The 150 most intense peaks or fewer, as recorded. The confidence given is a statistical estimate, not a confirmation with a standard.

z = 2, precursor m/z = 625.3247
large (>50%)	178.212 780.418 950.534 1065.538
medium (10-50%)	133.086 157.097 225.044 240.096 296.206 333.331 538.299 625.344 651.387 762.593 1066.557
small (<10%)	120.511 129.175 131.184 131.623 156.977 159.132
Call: SPDGLEISYIR 99%
Modified residues: none; Elemental formula: C55H88N14O19; Precursor mass error: -0.1 ppm; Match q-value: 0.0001; Observed mass: 1248.635 Da; Residues the ladder does not order: S1-P2, G4-L5, S8-R11
Peak labels:
780.418	y6
1065.538	y9
950.534	y8
157.097	a2
538.299	y4
651.387	y5

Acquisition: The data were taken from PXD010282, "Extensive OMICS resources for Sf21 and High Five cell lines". The study's record names Spodoptera frugiperda and Trichoplusia ni. Sample details: strain: High Five; material: cells; extract: tryptic peptides, high pH reversed-phase prefractionated; method: MaxQuant Andromeda peak list, HCD FTMS. The protease here was trypsin. Note that fragments of known charge are reported as if singly charged.